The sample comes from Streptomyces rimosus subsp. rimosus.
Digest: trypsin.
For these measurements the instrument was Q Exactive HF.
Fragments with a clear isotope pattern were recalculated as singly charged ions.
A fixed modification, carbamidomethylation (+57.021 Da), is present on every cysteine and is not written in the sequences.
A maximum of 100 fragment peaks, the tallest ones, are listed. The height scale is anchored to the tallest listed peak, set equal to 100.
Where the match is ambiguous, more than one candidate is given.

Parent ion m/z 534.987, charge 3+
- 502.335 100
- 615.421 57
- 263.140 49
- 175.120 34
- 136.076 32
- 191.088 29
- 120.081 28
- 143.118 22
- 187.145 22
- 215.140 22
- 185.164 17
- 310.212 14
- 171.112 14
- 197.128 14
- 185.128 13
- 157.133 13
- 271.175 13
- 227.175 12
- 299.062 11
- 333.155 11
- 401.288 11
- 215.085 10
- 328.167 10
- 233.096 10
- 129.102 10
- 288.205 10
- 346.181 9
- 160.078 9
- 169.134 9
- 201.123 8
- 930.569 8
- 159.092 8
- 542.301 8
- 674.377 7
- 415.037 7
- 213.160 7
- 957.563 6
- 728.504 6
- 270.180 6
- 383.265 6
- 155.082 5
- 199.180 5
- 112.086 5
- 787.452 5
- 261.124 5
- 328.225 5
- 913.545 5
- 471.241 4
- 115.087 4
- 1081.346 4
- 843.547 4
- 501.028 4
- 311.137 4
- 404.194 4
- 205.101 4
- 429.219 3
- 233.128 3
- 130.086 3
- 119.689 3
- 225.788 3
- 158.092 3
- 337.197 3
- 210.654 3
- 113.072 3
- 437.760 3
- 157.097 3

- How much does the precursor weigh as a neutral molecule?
  Neutral mass = 3 × (m/z − 1.00728) = 1601.939 Da.

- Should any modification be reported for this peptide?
  No modifications to list.

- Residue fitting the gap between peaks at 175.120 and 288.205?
  The observed gap, 113.085, agrees with the residue mass of leucine or isoleucine (L/I), 113.084.

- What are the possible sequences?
  MTLLTLSDLLTLLR (0.99)

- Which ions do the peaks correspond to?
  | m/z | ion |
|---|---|
| 175.120 | y1 +R |
| 288.205 | y2 +L |
| 401.288 | y3 +L |
| 502.335 | y4 +T |
| 615.421 | y5 +L |
| 728.504 | y6 +L |
| 930.569 | y8 +SD |
| 233.096 | b2 +MT |
| 346.181 | b3 +L |
| 158.092 | y1-NH3 |
| 271.175 | y2-NH3 |
| 913.545 | y8-NH3 |
| 215.085 | b2-H2O |
| 328.167 | b3-H2O |
| 542.301 | b5-H2O |
| 205.101 | a2 |
| 310.212 | internal TLL-H2O |
| 328.225 | internal TLL |
| 112.086 | imm R-NH3 |

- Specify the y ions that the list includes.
  y1, y2, y3, y4, y5, y6 and y8.

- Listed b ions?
  b2 and b3.

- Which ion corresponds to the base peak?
  Identity of m/z 502.335: y4 - the last 4 residues (TLLR), charge 1+.